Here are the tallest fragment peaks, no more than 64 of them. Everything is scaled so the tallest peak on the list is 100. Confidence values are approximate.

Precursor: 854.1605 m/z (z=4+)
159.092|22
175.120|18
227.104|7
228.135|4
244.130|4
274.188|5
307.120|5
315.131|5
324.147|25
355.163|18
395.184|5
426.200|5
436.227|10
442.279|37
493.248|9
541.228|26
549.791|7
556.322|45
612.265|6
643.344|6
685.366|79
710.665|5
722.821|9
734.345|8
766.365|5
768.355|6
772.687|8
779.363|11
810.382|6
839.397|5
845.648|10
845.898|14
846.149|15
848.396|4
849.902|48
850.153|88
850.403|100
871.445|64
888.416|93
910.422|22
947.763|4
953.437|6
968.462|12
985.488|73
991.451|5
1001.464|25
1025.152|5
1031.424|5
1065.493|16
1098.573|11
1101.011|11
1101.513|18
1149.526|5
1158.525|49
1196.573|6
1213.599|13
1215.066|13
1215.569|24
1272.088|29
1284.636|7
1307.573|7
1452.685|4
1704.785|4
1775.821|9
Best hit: WHAESEQYYLHLFAPEQADLNWENPAVR - 99%
PTMs: none
Elemental formula: C157H217N41O46
Calculated monoisotopic mass: 3412.5901 Da
Error: +6.7 ppm
Share of listed intensity explained: 93%
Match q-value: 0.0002
Organism: Escherichia coli
Neutral mass: 3412.613 Da
Matched peaks:
159.092|22 = imm(W)
175.120|18 = y1
227.104|7 = int(PE)
228.135|4 = int(LN)
244.130|4 = unknown
274.188|5 = y2
307.120|5 = unknown
315.131|5 = int(QAD)
324.147|25 = b2
355.163|18 = int(PEQ)
395.184|5 = b3
426.200|5 = int(APEQ)
436.227|10 = y7^2+
442.279|37 = y4
493.248|9 = y8^2+
541.228|26 = int(PEQAD)
549.791|7 = y9^2+
556.322|45 = y5
612.265|6 = unknown
643.344|6 = unknown
685.366|79 = y6
710.665|5 = b17^3+
722.821|9 = b11^2+
734.345|8 = b18^3+
766.365|5 = unknown
768.355|6 = unknown
772.687|8 = b19^3+
779.363|11 = b12^2+
810.382|6 = b20^3+
839.397|5 = unknown
845.648|10 = unknown
845.898|14 = unknown
846.149|15 = unknown
848.396|4 = b21^3+
849.902|48 = prec-NH3^4+
850.153|88 = prec-NH3^4+ 13C
850.403|100 = prec-NH3^4+ 13C2
871.445|64 = y7
888.416|93 = b14^2+
910.422|22 = b22^3+
947.763|4 = unknown
953.437|6 = b23^3+
968.462|12 = y8-NH3
985.488|73 = y8
991.451|5 = b24^3+
1001.464|25 = b16^2+
1025.152|5 = unknown
1031.424|5 = b8
1065.493|16 = b17^2+
1098.573|11 = y9
1101.011|11 = b18^2+
1101.513|18 = b18^2+ 13C
1149.526|5 = b19-H2O^2+
1158.525|49 = b19^2+
1196.573|6 = y10-NH3
1213.599|13 = y10
1215.066|13 = b20^2+
1215.569|24 = b20^2+ 13C
1272.088|29 = b21^2+
1284.636|7 = y11
1307.573|7 = b10
1452.685|4 = unknown
1704.785|4 = b13
1775.821|9 = b14

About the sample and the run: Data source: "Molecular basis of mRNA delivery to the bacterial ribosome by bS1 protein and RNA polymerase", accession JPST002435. Sample species: Escherichia coli. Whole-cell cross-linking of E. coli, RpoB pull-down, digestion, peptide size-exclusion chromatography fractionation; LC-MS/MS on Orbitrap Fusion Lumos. The sample: fraction: peptide SEC fraction 7. The protein sample was treated with trypsin for digestion. Measured on Orbitrap Fusion Lumos (HCD).